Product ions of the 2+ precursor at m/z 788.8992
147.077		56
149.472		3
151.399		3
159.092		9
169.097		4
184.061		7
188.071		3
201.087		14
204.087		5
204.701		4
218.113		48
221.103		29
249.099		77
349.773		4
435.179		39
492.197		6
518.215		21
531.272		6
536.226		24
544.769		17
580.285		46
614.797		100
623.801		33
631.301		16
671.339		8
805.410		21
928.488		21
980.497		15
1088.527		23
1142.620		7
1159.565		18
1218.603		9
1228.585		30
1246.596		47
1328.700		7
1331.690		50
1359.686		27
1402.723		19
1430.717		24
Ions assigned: 147.08 -> y1; 159.09 -> W immonium; 201.09 -> y2-NH3; 218.11 -> y2; 221.10 -> a2; 249.10 -> b2; 435.18 -> b3; 518.22 -> b4-H2O; 536.23 -> b4; 544.77 -> b9++; 580.29 -> b10++; 614.80 -> b11-H2O++; 623.80 -> b11++; 631.30 -> b5-H2O; 671.34 -> b12-H2O++; 805.41 -> b6; 928.49 -> y9; 1088.53 -> b9; 1142.62 -> y11; 1159.57 -> b10; 1218.60 -> a11; 1228.59 -> b11-H2O; 1246.60 -> b11; 1328.70 -> y12; 1331.69 -> a12; 1359.69 -> b12; 1402.72 -> a13; 1430.72 -> b13
First choice: [Gln->pyro-Glu]-QHWTIRGPEASLAQ (99%)
Modified residues: cyclisation to pyroglutamate on the N-terminus; Monoisotopic mass: 1575.7794 Da; Mass error: +2.8 ppm; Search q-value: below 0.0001; From protein: Tumor necrosis factor receptor superfamily member 21 (Tnfrsf21, Q9EPU5); Location: 464-477; Protein's organism: Mus musculus; Order not shown by the fragments: Q1-H2, G7-E9

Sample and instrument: These are peptides measured without any protease digest. The peptides were measured on Q Exactive.